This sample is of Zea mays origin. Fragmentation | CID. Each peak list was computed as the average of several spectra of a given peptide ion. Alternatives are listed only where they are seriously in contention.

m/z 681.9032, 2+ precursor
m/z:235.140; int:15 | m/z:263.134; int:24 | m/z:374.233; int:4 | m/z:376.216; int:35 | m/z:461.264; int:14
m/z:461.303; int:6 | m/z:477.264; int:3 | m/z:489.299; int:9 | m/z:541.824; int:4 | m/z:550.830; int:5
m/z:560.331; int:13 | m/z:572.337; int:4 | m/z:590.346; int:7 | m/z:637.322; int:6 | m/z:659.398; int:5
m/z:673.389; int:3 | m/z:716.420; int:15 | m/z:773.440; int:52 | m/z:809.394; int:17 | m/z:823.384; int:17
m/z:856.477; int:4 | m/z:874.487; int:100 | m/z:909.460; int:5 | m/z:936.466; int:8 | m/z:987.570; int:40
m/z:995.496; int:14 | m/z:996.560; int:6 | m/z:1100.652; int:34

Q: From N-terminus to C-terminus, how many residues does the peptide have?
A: The peptide is 14 residues long.

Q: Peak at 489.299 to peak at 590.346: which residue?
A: Peak-to-peak difference 101.047; matches threonine (T), residue mass 101.048.

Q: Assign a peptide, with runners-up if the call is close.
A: YVLITGGVVSGLGK, high

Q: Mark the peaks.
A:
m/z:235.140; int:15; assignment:a(2) | m/z:263.134; int:24; assignment:b(2) | m/z:374.233; int:4; assignment:y(4) | m/z:376.216; int:35; assignment:b(3) | m/z:461.264; int:14; assignment:y(5)
m/z:461.303; int:6; assignment:a(4) | m/z:477.264; int:3; assignment:? | m/z:489.299; int:9; assignment:b(4) | m/z:541.824; int:4; assignment:y(12)-H2O 2+ | m/z:550.830; int:5; assignment:y(12) 2+
m/z:560.331; int:13; assignment:y(6) | m/z:572.337; int:4; assignment:b(5)-H2O | m/z:590.346; int:7; assignment:b(5) | m/z:637.322; int:6; assignment:? | m/z:659.398; int:5; assignment:y(7)
m/z:673.389; int:3; assignment:? | m/z:716.420; int:15; assignment:y(8) | m/z:773.440; int:52; assignment:y(9) | m/z:809.394; int:17; assignment:? | m/z:823.384; int:17; assignment:?
m/z:856.477; int:4; assignment:y(10)-H2O | m/z:874.487; int:100; assignment:y(10) | m/z:909.460; int:5; assignment:? | m/z:936.466; int:8; assignment:? | m/z:987.570; int:40; assignment:y(11)
m/z:995.496; int:14; assignment:? | m/z:996.560; int:6; assignment:? | m/z:1100.652; int:34; assignment:y(12)

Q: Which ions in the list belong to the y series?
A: y4, y5, y6, y7, y8, y9, y10, y11 and y12.

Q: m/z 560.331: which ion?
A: The peak at m/z 560.331 is assigned to y(6), which represents the last 6 residues (VSGLGK), charge 1+.

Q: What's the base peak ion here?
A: Peak at m/z 874.487, assigned y(10): the last 10 residues (TGGVVSGLGK), charge 1+.